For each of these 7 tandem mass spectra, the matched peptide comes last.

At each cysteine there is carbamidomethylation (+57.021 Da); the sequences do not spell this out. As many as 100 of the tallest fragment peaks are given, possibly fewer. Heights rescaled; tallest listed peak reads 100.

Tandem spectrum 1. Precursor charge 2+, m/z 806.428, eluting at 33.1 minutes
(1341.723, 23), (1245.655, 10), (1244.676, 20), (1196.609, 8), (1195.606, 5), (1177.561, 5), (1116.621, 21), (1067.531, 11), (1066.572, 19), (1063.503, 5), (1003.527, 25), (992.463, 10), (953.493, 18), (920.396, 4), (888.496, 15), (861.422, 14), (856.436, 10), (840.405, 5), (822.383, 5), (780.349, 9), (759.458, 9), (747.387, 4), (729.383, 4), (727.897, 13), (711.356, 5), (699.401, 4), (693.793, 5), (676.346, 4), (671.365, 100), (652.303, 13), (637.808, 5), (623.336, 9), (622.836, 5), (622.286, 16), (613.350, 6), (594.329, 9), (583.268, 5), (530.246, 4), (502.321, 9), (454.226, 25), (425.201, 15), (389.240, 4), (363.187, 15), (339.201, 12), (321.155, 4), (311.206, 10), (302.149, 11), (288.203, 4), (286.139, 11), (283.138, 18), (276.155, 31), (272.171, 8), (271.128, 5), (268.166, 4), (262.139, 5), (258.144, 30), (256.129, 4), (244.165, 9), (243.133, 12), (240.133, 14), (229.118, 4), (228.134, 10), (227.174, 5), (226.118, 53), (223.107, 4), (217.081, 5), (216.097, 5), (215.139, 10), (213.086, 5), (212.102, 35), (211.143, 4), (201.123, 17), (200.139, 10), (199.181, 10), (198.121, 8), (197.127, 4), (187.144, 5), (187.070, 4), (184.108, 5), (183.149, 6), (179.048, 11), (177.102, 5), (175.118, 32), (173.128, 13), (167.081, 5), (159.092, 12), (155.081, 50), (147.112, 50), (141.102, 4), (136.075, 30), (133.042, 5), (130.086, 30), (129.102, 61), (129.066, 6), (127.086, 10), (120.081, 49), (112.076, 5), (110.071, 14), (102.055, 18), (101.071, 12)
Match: (ac)-DLPGALDEKELIEK
Estimated probability: 99%
Theoretical neutral mass: 1610.8403 Da | Intensity explained: 44% | Protein match: ADP-ribosylation factor-like protein 8A (ARL8A, Q96BM9) | Precursor neutral mass: 1610.841 Da
Assignments:
102.06,immonium E
129.10,y1-H2O
130.09,y1-NH3
147.11,y1
226.12,internal PGA
243.13,a2
258.14,y2-H2O
268.17,internal LPG
271.13,b2
276.16,y2
339.20,internal LPGA
389.24,y3
425.20,b4
454.23,internal PGALD
502.32,y4
583.27,internal PGALDE
594.33,y10++
613.35,y5-H2O
622.84,y11++
671.37,y12++
759.46,y6
888.50,y7
1003.53,y8
1116.62,y9
1244.68,y11
1341.72,y12

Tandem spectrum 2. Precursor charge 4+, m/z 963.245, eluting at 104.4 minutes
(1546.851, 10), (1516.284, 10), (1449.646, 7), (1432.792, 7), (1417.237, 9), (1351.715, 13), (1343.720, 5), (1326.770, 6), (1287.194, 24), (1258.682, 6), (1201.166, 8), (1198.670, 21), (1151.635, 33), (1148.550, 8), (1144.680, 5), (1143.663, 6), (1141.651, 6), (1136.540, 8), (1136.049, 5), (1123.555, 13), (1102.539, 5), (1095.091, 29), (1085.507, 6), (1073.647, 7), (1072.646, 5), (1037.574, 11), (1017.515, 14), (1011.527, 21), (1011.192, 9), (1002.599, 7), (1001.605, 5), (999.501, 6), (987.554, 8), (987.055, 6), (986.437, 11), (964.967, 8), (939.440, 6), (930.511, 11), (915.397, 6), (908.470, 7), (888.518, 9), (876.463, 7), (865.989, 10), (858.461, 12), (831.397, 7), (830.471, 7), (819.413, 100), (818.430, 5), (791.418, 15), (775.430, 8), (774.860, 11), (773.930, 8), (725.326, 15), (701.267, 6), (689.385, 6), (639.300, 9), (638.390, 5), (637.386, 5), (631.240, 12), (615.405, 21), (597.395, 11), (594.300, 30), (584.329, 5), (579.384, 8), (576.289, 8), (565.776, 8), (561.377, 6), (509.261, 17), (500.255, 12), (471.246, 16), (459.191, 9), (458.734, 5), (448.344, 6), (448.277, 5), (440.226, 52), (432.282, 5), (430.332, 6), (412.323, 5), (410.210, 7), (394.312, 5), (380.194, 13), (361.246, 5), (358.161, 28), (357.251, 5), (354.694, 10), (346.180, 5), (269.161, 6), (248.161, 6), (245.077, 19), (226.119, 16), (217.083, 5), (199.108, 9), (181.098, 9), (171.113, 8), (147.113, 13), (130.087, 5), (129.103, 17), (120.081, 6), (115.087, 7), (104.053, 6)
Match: RGPEPGPQPTMEGDVLDTLEALGYKGPLLEEQALTK
Estimated probability: 99%
Theoretical neutral mass: 3848.9506 Da | Intensity explained: 70% | Protein match: Protein FAM98B (FAM98B, Q52LJ0) | Precursor neutral mass: 3848.951 Da
Assignments:
104.05,immonium M
129.10,y1-H2O
130.09,y1-NH3
147.11,y1
171.11,internal LG
181.10,internal PT-H2O
199.11,internal PT
217.08,internal DT
226.12,internal PQ
248.16,y2
346.18,b7++
361.25,y3
380.19,internal PGPQ
410.21,b8++
432.28,y4
440.23,b4
458.73,b9++
459.19,internal PTME
500.26,b10-H2O++
509.26,b10++
565.78,b11-H2O++
576.29,b6-H2O
594.30,b6
631.24,internal PTMEGD
639.30,b12++
689.39,y6
725.33,b14++
773.93,y14++
774.86,b15++
791.42,a8
818.43,y7
819.41,b8
830.47,y15++
831.40,b16++
858.46,y24+++
865.99,y16++
930.51,y17++
939.44,b18++
987.06,y18++
987.55,y18++ 13C
999.50,b10-H2O
1011.19,y28+++
1011.53,b29+++
1017.52,b10
1037.57,y19++
1095.09,y20++
1141.65,y10
1148.55,b11
1151.64,y21++
1198.67,y11
1201.17,y22++
1258.68,y23++
1287.19,y24++
1326.77,y12
1351.72,y25++
1417.24,y26++
1449.65,b14
1516.28,y28++
1546.85,y14

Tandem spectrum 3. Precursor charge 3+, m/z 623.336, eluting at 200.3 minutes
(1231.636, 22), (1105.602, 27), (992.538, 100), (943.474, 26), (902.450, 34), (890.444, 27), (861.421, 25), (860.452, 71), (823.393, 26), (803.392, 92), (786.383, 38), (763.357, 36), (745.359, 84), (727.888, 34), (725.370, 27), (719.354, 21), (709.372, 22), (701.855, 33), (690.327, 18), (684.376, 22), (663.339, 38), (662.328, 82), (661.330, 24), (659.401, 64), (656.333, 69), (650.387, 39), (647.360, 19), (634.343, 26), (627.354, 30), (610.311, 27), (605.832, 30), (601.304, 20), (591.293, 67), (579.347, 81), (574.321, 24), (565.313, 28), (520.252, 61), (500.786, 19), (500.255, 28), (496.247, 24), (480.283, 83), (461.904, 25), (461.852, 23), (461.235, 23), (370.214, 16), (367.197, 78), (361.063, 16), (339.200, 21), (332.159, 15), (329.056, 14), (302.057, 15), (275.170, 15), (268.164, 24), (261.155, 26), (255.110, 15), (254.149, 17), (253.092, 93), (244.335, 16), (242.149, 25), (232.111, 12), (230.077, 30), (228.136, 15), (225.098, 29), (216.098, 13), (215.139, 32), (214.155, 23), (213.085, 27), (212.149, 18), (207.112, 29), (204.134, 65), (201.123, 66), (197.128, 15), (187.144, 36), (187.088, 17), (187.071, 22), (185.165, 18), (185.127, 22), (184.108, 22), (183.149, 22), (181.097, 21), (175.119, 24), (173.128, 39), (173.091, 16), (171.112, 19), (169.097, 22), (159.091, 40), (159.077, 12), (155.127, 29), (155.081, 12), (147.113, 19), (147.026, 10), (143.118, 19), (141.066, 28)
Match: DHPAVAATLN(deam)NLAVLYGK
Estimated probability: 85%
Other possibilities: DHPAVAATLNN(deam)LAVLYGK (confidence 15%)
The site of the modification is ambiguous.
Theoretical neutral mass: 1866.9840 Da | Intensity explained: 33% | Precursor neutral mass: 1866.986 Da
Assignments under the best match:
147.11,y1
204.13,y2
225.10,a2
242.15,internal AVA
253.09,b2
268.16,internal PAV
339.20,internal PAVA
367.20,y3
480.28,y4
496.25,b10++
520.25,b5
579.35,y5
591.29,b6
601.30,b12-NH3++
650.39,y6
662.33,b7
745.36,b8-H2O
992.54,y9

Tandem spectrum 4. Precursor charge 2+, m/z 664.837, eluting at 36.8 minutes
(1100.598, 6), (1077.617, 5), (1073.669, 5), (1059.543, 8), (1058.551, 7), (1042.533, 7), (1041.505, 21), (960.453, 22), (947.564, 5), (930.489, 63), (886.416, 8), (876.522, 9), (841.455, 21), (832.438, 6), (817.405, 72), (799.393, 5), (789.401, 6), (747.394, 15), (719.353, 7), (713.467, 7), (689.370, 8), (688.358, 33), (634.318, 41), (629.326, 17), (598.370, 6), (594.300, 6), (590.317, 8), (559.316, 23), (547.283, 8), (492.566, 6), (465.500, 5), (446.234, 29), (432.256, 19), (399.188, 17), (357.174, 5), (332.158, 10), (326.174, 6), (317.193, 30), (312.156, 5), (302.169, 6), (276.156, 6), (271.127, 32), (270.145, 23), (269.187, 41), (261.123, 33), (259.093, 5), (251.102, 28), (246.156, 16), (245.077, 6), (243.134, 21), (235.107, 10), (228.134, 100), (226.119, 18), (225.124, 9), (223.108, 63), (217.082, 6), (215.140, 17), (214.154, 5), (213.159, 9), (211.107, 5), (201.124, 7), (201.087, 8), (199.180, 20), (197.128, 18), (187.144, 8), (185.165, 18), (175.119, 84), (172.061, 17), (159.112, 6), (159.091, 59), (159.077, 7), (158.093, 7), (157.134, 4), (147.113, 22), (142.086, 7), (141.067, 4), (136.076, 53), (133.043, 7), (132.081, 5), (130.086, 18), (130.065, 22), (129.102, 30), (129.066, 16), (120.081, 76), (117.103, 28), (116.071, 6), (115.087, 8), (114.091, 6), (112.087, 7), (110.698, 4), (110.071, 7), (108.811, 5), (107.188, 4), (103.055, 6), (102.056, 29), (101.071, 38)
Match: (ac)-EVQLEELEAAR
Estimated probability: 99%
Theoretical neutral mass: 1327.6620 Da | Intensity explained: 31% | Protein match: Galactokinase (GALK1, P51570) | Precursor neutral mass: 1327.659 Da
Assignments:
101.07,immonium Q
102.06,immonium E
112.09,immonium R-NH3
158.09,y1-NH3
172.06,b1
175.12,y1
243.13,a2
246.16,y2
271.13,b2
317.19,y3
399.19,b3
446.23,y4
559.32,y5
688.36,y6
799.39,y7-H2O
817.41,y7
930.49,y8
1058.55,y9

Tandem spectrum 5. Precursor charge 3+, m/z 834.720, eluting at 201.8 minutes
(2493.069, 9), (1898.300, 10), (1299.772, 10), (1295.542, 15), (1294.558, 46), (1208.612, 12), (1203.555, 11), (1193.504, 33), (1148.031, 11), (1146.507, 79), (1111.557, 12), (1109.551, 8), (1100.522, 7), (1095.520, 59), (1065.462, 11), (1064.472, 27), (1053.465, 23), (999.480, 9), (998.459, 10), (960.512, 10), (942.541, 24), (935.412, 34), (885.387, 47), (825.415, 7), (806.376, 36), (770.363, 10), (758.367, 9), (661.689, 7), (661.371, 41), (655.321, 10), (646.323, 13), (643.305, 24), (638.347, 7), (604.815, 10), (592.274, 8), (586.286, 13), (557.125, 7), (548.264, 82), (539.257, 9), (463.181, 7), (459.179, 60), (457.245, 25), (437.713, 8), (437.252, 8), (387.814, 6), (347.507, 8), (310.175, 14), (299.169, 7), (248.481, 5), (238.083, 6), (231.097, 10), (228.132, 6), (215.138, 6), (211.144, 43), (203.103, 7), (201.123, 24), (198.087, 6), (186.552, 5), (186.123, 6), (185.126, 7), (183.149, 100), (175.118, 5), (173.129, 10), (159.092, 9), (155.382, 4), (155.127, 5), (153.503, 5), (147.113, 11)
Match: PIWTRNPDDITQ(deam)EEYGEFYK
Estimated probability: 99%
Theoretical neutral mass: 2501.1387 Da | Intensity explained: 60% | Protein match: Heat shock protein HSP 90-beta (HSP90AB1, P08238) | Precursor neutral mass: 2501.138 Da
Assignments:
147.11,y1
159.09,immonium W
183.15,a2
203.10,internal TQ(deam)-CO
211.14,b2
215.14,internal IT
231.10,internal TQ(deam)
310.18,y2
457.25,y3
539.26,b9-H2O++
548.26,b9++
586.29,y4
604.82,b10++
643.31,y5
646.32,b11-H2O++
655.32,b11++
806.38,y6
935.41,y7
1053.47,y17++
1064.47,y8
1095.52,b9
1146.51,y18++
1193.50,y9
1208.61,b10
1294.56,y10

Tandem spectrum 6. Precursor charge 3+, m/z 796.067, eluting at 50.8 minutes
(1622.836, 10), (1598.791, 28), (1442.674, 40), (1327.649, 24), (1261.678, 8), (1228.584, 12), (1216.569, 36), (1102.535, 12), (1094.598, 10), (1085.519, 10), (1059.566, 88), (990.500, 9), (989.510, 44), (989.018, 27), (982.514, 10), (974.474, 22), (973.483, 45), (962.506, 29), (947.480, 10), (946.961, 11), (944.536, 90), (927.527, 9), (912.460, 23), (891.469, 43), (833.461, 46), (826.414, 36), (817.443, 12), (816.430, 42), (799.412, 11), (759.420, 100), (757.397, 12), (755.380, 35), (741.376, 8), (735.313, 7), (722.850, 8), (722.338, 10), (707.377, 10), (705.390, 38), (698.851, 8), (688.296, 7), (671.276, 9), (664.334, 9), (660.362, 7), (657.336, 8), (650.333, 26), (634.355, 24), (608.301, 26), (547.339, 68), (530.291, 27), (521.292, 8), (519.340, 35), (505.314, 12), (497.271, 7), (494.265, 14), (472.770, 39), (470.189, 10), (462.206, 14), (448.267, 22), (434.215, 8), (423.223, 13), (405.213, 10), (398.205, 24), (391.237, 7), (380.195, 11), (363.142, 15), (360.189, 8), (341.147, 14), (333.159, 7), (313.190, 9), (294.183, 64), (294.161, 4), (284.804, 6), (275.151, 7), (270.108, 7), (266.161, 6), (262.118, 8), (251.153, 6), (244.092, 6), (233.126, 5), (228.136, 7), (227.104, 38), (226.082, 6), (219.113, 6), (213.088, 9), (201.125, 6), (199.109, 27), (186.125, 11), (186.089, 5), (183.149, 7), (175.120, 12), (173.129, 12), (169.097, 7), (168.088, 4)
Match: RYKVPDGKPENEFAFNAEFK
Estimated probability: 99%
Theoretical neutral mass: 2385.1753 Da | Intensity explained: 53% | Protein match: Inorganic pyrophosphatase (PPA1, Q15181) | Precursor neutral mass: 2385.179 Da
Assignments:
186.09,internal NA
186.13,internal GK
199.11,internal PE-CO
213.09,internal PD
219.11,internal FA
226.08,internal EN-H2O
227.10,internal PE
244.09,internal EN
262.12,internal FN
270.11,internal PDG
294.18,y2
333.16,internal AFN
341.15,internal PEN
391.24,internal YKV
398.21,internal PDGK
405.21,y3-H2O
423.22,y3
448.27,b3
470.19,internal PENE
472.77,b8++
494.27,y4
519.34,a4
521.29,b9++
547.34,b4
608.30,y5
688.30,internal PENEFA
698.85,b12-NH3++
755.38,y6
759.42,b6
799.41,b7-NH3
816.43,b7
826.41,y7
944.54,b8
946.96,b16++
973.48,y8
1102.54,y9
1216.57,y10
1442.67,y12

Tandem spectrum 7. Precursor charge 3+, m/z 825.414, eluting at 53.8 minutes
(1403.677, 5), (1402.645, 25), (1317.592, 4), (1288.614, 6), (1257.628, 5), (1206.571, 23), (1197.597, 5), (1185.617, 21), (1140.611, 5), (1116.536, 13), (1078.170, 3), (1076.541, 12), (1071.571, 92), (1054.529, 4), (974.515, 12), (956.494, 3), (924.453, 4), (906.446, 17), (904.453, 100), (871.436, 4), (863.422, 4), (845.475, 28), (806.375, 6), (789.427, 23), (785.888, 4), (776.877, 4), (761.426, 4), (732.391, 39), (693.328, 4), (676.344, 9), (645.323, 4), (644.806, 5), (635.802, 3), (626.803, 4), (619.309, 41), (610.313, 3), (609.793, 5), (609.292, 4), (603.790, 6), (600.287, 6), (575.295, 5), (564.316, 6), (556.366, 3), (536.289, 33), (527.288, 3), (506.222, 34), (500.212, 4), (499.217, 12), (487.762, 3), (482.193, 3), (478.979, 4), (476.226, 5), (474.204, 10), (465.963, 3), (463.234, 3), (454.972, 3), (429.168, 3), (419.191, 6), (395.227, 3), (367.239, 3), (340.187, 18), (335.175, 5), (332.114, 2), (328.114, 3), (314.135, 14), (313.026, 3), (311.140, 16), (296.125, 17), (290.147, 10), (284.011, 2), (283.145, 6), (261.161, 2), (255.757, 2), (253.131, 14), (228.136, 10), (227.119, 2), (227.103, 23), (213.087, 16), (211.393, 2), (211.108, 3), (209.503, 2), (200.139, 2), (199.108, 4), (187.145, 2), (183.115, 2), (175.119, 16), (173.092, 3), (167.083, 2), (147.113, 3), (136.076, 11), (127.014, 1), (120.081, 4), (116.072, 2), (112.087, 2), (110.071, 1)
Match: FRGDVTLDPDTANPELILSEDR at M+1
Estimated probability: 90%
Theoretical neutral mass: 2472.2132 Da | Intensity explained: 69% | Protein match: E3 ubiquitin-protein ligase TRIM11 (TRIM11, Q96F44) | Precursor neutral mass: 2473.220 Da (M+1 peak)
Assignments:
112.09,immonium R-NH3
120.08,immonium F
173.09,internal TA
175.12,y1
199.11,internal PE-CO
213.09,internal DP
227.10,internal PE
290.15,y2
296.13,internal PDT-H2O
314.14,internal PDT
328.11,internal DPD
340.19,internal PEL
419.19,y3
476.23,b4
487.76,y8++
499.22,internal PDTAN
506.22,y4
527.29,y9-H2O++
536.29,y9++
575.30,b5
600.29,b11-H2O++
609.29,b11++
609.79,b11++ 13C
619.31,y5
635.80,b12-H2O++
676.34,b6
693.33,b13-NH3++
732.39,y6
776.88,y14-NH3++
789.43,b7
806.38,b15-NH3++
845.48,y7
904.45,b8
974.52,y8
1071.57,y9
1116.54,b10
1185.62,y10
1288.61,b12

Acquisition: Sample species: Homo sapiens. The sample was digested using trypsin. The fragments were produced by HCD.